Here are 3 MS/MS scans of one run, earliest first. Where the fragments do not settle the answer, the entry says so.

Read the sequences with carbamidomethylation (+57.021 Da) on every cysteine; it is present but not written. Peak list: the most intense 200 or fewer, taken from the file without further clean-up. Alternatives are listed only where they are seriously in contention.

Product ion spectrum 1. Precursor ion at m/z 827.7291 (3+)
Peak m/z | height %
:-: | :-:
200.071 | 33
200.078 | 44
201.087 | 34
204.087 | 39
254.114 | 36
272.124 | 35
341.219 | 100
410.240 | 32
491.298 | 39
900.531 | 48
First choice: EAAAQEAGADTPGKGEPPAPKS(+79.97)PPK
Confidence: low, 60%
Close rivals: none of these [low, 40%]
Fragment ions: 201.087 is b2; 254.114 is b3-H2O; 272.124 is b3; 341.219 is y3; 410.240 is y4-H3PO4; 491.298 is int(PPAPK); 900.531 is y9-H3PO4

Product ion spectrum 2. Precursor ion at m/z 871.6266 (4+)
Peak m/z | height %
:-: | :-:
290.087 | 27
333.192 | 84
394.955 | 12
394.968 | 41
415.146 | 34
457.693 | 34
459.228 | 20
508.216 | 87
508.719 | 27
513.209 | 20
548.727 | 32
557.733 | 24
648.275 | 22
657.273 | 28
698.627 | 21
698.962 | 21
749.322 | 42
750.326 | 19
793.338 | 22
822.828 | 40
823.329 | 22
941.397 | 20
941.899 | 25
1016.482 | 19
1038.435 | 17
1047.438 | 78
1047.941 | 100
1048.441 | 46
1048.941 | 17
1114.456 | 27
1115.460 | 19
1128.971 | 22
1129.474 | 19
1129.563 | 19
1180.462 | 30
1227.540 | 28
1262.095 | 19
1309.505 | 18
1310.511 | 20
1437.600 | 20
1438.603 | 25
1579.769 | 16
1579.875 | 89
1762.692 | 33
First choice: T(+79.97)PDTNHTPVALYPDSDLEKEEEESEEDWK
Confidence: moderate, 65%
Close rivals: TPDT(+79.97)NHTPVALYPDSDLEKEEEESEEDWK [very low, 10%]; TPDTNHT(+79.97)PVALYPDSDLEKEEEESEEDWK [very low, 10%]
The site of the modification is ambiguous.
Fragment ions for the leading candidate: 333.192 is y2; 415.146 is b7-H2O++; 513.209 is b9-H2O++; 548.727 is b10-H2O++; 557.733 is b10++; 648.275 is b6-H3PO4; 657.273 is int(PDSDLE); 698.627 is y17+++; 698.962 is y17+++ isotope; 749.322 is b7-H3PO4; 750.326 is b7-H3PO4 isotope; 793.338 is y6; 941.397 is y15++; 941.899 is y15++ isotope; 1016.482 is b10-H3PO4; 1038.435 is y17-H2O++; 1047.438 is y17++; 1047.941 is y17++ isotope; 1048.441 is y17++ 2nd isotope; 1048.941 is y17++ 3rd isotope; 1114.456 is b10; 1115.460 is b10 isotope; 1128.971 is y18++; 1129.474 is y18++ isotope; 1129.563 is b11-H3PO4; 1180.462 is y9; 1227.540 is b11; 1309.505 is y10; 1310.511 is y10 isotope; 1437.600 is y11; 1438.603 is y11 isotope

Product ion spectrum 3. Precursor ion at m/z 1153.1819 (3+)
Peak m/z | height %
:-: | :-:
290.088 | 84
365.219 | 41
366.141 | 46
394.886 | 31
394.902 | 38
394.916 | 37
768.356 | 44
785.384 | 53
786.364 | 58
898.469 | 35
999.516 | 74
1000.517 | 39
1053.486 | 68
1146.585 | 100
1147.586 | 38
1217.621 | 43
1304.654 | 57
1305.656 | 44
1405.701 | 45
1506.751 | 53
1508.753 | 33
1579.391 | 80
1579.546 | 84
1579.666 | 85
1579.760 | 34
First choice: KTPEGDASPST(+79.97)PEENETTTTSAFTIQEYFAK
Confidence: low, 50%
Close rivals: KTPEGDASPS(+79.97)TPEENETTTTSAFTIQEYFAK [very low, 20%]; KTPEGDAS(+79.97)PSTPEENETTTTSAFTIQEYFAK [very low, 10%]; none of these [very low, 20%]
The site of the modification is ambiguous.
Fragment ions for the leading candidate: 365.219 is y3; 768.356 is b8-H2O; 785.384 is y6; 786.364 is b8; 898.469 is y7; 999.516 is y8; 1000.517 is y8 isotope; 1053.486 is b11-H3PO4; 1146.585 is y9; 1147.586 is y9 isotope; 1217.621 is y10; 1304.654 is y11; 1305.656 is y11 isotope; 1405.701 is y12; 1506.751 is y13

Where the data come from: Source organism: Homo sapiens. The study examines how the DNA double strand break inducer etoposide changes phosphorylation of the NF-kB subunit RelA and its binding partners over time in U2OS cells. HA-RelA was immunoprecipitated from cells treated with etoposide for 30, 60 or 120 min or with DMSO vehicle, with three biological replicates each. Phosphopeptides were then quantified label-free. HA-RelA U2OS lysates; anti-HA magnetic bead IP, RapiGest elution, trypsin digestion, TiO2 phosphopeptide enrichment; nanoLC C18 80 min gradient on Q Exactive HF, DDA top 10. Conditions of this sample: strain: U2OS; material: cells; genotype: stable HA-RelA expression; treatment: etoposide; dose: 50 µM; time: 30 min; medium: DMEM with 10% FBS; extract: anti-HA RelA immunoprecipitation, TiO2 phosphopeptide enrichment. Digestion of the proteins employed trypsin. Instrument: Q Exactive HF; fragmentation: HCD.